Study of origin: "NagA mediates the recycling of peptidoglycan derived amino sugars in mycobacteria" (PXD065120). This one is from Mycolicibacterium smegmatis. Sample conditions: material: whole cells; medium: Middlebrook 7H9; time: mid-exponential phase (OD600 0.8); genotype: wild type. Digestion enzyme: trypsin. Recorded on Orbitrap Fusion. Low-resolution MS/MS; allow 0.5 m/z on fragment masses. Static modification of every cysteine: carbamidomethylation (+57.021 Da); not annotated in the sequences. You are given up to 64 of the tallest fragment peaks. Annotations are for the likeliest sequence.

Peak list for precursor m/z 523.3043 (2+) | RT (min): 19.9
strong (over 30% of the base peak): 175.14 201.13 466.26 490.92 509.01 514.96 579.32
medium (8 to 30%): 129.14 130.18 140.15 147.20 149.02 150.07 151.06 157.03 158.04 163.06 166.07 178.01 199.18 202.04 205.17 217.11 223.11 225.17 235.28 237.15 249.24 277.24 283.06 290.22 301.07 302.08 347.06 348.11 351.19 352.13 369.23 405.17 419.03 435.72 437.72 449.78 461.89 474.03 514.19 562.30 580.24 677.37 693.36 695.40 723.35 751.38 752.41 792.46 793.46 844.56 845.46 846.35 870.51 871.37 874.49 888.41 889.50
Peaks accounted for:
157.03 → y1-H2O
175.14 → y1
237.15 → b2
351.19 → b3
369.23 → y3
474.03 → y8(2+)
514.19 → prec-H2O(2+)
677.37 → b6
695.40 → y6
871.37 → b8
Possible identities:
- VHNLGRPPR	very strong
Mods: none
Precursor mass error: -0.0 ppm
Share of listed intensity explained: 18%
Bond coverage: 5 of 8
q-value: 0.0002
Protein's organism: Mycolicibacterium smegmatis